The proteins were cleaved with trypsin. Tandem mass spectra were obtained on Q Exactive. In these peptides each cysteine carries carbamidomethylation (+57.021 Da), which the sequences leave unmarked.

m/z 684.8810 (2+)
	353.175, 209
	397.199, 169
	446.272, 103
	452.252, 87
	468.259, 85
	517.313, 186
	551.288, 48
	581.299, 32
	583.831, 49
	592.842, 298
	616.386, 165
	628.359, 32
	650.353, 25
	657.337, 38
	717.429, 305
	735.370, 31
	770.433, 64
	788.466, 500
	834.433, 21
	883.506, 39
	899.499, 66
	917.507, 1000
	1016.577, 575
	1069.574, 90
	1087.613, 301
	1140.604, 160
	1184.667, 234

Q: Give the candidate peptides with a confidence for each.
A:
#1 [+42.0106]-AAPAVEATVASALR, probability 0.99

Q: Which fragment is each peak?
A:
ion	m/z
y4	446.272
b5	452.252
y5	517.313
b6	581.299
y12-H2O++	583.831
y12++	592.842
y6	616.386
y13++	628.359
y7	717.429
b8-H2O	735.370
y8	788.466
b9-H2O	834.433
y9-H2O	899.499
y9	917.507
y10	1016.577
y11	1087.613
y12	1184.667

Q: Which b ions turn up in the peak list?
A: b5 and b6.